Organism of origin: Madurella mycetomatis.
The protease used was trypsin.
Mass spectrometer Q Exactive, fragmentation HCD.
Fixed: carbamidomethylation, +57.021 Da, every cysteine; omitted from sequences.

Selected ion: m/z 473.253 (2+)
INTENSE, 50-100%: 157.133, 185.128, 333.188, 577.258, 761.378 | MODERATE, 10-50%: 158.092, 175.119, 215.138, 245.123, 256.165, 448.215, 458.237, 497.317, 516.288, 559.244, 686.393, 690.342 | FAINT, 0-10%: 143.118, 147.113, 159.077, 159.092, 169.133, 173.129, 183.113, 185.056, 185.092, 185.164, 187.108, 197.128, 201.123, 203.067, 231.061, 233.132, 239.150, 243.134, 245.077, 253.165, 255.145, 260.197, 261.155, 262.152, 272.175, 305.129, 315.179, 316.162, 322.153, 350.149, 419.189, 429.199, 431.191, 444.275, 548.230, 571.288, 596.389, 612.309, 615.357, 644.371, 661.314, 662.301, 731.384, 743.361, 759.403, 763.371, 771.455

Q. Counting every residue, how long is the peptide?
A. It has 9 residues.

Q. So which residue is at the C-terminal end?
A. That is arginine (R).

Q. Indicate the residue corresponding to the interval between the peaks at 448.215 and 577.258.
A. That is a gap of 129.043, so it matches glutamate (E) (residue mass 129.043).

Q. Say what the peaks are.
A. 175.119 -> y1+ +R, 262.152 -> y2+ +S, 333.188 -> y3+ +A, 448.215 -> y4+ +D, 577.258 -> y5+ +E, 690.342 -> y6+ +L, 761.378 -> y7+ +A, 185.128 -> b2+ +AL, 256.165 -> b3+ +A, 158.092 -> y1-NH3+, 245.123 -> y2-NH3+, 315.179 -> y3-H2O+, 316.162 -> y3-NH3+, 431.191 -> y4-NH3+, 559.244 -> y5-H2O+, 743.361 -> y7-H2O+, 157.133 -> a2+, 159.077 -> internal AS, 215.138 -> internal LE-CO, 243.134 -> internal LE, 245.077 -> internal ED, 429.199 -> internal ALED

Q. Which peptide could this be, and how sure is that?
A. ALALEDASR
Estimated confidence: 0.99
Other candidates: nothing close

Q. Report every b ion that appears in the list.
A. b2 and b3.

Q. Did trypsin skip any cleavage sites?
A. Missed sites: 0.

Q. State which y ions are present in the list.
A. y1, y2, y3, y4, y5, y6 and y7.

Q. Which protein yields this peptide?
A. La-related protein 1A (MMYC01_204359, A0A175W735), residues 962 to 970.